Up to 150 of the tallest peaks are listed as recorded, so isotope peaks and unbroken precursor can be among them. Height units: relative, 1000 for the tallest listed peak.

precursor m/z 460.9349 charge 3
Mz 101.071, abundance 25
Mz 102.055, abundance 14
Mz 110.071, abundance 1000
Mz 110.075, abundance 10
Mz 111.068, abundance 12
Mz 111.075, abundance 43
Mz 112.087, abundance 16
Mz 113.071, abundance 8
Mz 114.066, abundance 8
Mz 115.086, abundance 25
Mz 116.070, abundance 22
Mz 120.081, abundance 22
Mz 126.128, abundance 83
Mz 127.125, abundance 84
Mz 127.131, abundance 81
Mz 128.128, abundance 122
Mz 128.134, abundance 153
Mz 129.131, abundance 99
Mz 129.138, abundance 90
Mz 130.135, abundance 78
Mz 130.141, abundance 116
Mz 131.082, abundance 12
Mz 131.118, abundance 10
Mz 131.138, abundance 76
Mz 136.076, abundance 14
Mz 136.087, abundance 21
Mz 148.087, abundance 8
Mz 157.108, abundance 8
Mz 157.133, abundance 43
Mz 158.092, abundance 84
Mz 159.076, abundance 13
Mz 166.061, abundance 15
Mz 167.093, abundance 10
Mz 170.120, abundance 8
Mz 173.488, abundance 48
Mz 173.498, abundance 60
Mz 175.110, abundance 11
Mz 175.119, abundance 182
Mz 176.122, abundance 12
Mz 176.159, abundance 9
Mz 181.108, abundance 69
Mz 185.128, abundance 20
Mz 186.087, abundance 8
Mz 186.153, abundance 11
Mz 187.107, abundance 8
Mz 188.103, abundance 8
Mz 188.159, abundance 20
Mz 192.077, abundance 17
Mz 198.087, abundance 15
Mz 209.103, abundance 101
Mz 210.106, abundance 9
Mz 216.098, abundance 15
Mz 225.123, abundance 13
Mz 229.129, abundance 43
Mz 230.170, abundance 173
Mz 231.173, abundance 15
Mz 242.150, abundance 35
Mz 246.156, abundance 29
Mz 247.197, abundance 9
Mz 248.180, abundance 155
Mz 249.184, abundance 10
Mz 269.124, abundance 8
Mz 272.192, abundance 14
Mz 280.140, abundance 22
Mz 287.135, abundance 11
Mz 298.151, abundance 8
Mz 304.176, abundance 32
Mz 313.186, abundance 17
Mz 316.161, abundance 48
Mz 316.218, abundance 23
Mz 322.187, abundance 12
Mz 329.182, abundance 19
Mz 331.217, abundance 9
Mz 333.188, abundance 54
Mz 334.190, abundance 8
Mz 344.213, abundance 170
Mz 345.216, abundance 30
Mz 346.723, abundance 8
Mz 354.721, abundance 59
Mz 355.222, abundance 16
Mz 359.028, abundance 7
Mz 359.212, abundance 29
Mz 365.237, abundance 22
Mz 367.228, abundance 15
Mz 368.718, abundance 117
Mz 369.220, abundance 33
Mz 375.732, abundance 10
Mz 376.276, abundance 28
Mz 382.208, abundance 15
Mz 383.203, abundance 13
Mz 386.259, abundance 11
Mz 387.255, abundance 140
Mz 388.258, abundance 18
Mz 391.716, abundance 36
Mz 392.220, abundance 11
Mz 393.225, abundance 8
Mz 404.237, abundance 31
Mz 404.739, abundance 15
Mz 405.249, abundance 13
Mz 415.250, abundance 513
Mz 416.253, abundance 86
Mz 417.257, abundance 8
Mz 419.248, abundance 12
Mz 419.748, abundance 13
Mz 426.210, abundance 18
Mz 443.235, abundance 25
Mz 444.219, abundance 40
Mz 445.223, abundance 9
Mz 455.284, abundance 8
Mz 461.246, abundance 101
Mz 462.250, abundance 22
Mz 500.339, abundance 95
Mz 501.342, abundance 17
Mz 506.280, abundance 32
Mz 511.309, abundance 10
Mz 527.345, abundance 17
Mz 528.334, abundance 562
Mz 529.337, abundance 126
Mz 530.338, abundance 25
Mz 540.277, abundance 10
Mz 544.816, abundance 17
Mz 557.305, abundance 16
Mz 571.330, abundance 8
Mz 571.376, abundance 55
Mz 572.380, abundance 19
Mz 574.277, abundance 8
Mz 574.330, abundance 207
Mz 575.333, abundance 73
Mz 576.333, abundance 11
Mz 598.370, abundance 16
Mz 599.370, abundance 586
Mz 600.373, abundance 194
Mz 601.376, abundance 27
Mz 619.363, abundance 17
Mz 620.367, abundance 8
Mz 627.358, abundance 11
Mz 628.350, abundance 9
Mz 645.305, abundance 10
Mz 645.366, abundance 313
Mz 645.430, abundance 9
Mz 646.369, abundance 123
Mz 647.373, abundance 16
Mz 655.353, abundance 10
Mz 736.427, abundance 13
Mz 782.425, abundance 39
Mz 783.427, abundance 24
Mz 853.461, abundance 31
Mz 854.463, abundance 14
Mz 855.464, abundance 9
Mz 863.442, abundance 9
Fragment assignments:
- y1 +R, 175.119
- y2 +A, 246.156
- y3 +S, 333.188
- y5 +LQ, 574.330
- y6 +A, 645.366
- y7 +H, 782.425
- y7++, 391.716
- y8 +A, 853.461
- b1 +(+229.16)-N, 344.213
- b2 +A, 415.250
- b3 +L, 528.334
- b4 +A, 599.370
- b5 +H, 736.427
- b5++, 368.718
- b6++ +A, 404.237
- y1-H2O, 157.108
- y1-NH3, 158.092
- y2-NH3, 229.129
- y3-NH3, 316.161
- y4-H2O, 443.235
- y4-NH3, 444.219
- y5-NH3, 557.305
- y6-H2O, 627.358
- y7-NH3++, 383.203
- b3-NH3, 511.309
- a1, 316.218
- a2, 387.255
- a3, 500.339
- a4, 571.376
- int(SA-CO), 131.082
- int(AL-CO), 157.133
- int(SA), 159.076
- int(AH-CO), 181.108
- int(AL), 185.128
- int(QS-CO), 188.103
- int(QS-H2O), 198.087
- int(AH), 209.103
- int(QS), 216.098
- int(LQ), 242.150
- int(QSA-H2O), 269.124
- int(AHA), 280.140
- int(QSA), 287.135
- int(ALQ), 313.186
- int(LAH), 322.187
- int(LQS), 329.182
- int(ALAH), 393.225
- immonium Q, 101.071
- immonium H, 110.071
- immonium R-NH3, 112.087
- intact tag, 230.170
- reporter ion, 126.128
- reporter ion, 127.125
- reporter ion, 127.131
- reporter ion, 128.128
- reporter ion, 128.134
- reporter ion, 129.131
- reporter ion, 129.138
- reporter ion, 130.135
- reporter ion, 130.141
- reporter ion, 131.138
- immonium H M+1, 111.075
- y1 M+1, 176.122
- int(AH) M+1, 210.106
- intact tag M+1, 231.173
- y3 M+1, 334.190
- b1 M+1, 345.216
- b5++ M+1, 369.220
- a2 M+1, 388.258
- y7++ M+1, 392.220
- b6++ M+1, 404.739
- b2 M+1, 416.253
- b2 M+2, 417.257
- y4-NH3 M+1, 445.223
- a3 M+1, 501.342
- b3 M+1, 529.337
- b3 M+2, 530.338
- a4 M+1, 572.380
- y5 M+1, 575.333
- y5 M+2, 576.333
- b4 M+1, 600.373
- b4 M+2, 601.376
- y6 M+1, 646.369
- y6 M+2, 647.373
- y7 M+1, 783.427
- y8 M+1, 854.463
- y8 M+2, 855.464
Peptide candidates:
1) (+229.16)-NALAHALQSAR (secure, 99%)
PTMs: a TMT 6/10/11-plex tag on the N-terminus | Calculated mass: 1379.7836 Da | Mass error: -0.6 ppm | Intensity explained: 85% | Cleavages seen: 9 of 10 | Order not shown by the fragments: L7-Q8

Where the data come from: The sample was obtained from Sus scrofa domesticus. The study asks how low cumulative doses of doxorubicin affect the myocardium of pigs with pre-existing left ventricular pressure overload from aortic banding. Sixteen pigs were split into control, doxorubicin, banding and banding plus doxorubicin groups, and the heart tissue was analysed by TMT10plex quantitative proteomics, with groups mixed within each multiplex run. Recorded for this sample: strain: Large White; material: myocardial tissue. For digestion, trypsin was used. Fragment spectra were generated by HCD and measured on Orbitrap Fusion.